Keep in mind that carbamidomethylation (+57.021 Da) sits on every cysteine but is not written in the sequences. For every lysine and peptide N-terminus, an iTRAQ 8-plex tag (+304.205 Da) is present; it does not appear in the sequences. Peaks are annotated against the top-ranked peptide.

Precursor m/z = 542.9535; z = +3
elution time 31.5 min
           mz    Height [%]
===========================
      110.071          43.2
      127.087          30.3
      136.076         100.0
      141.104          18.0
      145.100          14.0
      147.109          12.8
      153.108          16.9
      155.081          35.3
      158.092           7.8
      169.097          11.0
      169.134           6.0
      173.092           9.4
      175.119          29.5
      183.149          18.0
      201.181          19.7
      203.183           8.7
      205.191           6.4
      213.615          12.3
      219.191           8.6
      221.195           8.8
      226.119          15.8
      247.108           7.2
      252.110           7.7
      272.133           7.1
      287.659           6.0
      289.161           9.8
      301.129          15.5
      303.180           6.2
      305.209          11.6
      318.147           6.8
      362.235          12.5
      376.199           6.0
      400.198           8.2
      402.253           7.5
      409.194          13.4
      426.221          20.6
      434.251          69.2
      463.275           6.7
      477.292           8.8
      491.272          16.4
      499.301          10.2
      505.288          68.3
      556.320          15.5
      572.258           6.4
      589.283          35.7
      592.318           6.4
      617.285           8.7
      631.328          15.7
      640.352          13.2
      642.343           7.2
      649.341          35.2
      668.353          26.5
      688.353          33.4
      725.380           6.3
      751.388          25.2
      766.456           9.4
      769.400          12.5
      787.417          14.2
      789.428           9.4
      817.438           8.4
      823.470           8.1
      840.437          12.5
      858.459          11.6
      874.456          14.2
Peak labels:
m/z 110.071: immonium H
m/z 136.076: immonium Y
m/z 155.081: int TA-H2O
m/z 158.092: y1-NH3
m/z 173.092: int TA
m/z 175.119: y1
m/z 213.615: y3^2+
m/z 252.110: int HN
m/z 272.133: y2-NH3
m/z 289.161: y2
m/z 301.129: int YH
m/z 400.198: int VYH
m/z 409.194: y3-NH3
m/z 426.221: y3
m/z 434.251: b1
m/z 477.292: a2
m/z 505.288: b2
m/z 572.258: y4-NH3
m/z 589.283: y4
m/z 640.352: a3
m/z 668.353: b3
m/z 688.353: y5
m/z 751.388: b4-H2O
m/z 769.400: b4
m/z 787.417: y6
m/z 840.437: b5
m/z 858.459: y7
Assignment: EAYTAVVYHNR
Match confidence: near certain, 99%
Close rivals: none
Modifications: only the fixed ones
Theoretical neutral mass: 1625.8469 Da
Error: -5.0 ppm
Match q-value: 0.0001
Observed mass: 1625.839 Da
Residues whose order the peaks leave open: none

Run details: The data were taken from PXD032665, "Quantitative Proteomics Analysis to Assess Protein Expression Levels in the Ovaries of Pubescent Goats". Material from Capra hircus was analysed. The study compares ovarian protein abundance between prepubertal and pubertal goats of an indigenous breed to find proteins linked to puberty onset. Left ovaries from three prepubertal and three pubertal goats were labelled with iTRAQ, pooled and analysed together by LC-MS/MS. Experimental condition: strain: Anhui white goat; material: ovary; itraq mix: prepubertal and pubertal ovaries. The enzyme used for digestion was trypsin. Analysis was carried out on Q Exactive HF.